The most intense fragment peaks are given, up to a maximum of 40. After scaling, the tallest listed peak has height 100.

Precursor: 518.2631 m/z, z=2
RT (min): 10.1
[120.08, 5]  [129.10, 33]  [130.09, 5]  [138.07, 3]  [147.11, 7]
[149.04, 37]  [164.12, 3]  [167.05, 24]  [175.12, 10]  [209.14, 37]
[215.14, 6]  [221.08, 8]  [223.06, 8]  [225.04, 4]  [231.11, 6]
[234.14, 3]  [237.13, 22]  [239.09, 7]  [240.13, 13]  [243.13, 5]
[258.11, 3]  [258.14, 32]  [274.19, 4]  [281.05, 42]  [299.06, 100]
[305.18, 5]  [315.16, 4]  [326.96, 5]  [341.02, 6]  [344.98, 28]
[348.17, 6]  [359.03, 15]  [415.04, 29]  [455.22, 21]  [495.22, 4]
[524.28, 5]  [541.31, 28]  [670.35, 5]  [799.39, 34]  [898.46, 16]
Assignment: HVEEPPTAR
Estimated confidence: 99%
Modified residues: none | Chemical formula: C44H70N14O15 | Precursor error: -2.8 ppm | Intensity explained: 26% | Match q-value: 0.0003 | Protein: Proline-rich protein 33 (Prr33, Q8C494) | Organism: Mus musculus | Neutral mass: 1034.512 Da
Fragment matches: {"y1": 175.12, "a2": 209.14, "b2": 237.13, "b3-H2O": 348.17, "b4": 495.22, "y5-NH3": 524.28, "y5": 541.31, "y6": 670.35, "y7": 799.39, "y8": 898.46}

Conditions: In terms of species, the sample is from Mus musculus. Experimental condition: strain: C57BL/6J; material: quadriceps muscle; extract: multiplexed kinase inhibitor bead enrichment. The peptides result from digestion with trypsin. Which instrument and fragmentation? Q Exactive HF and HCD.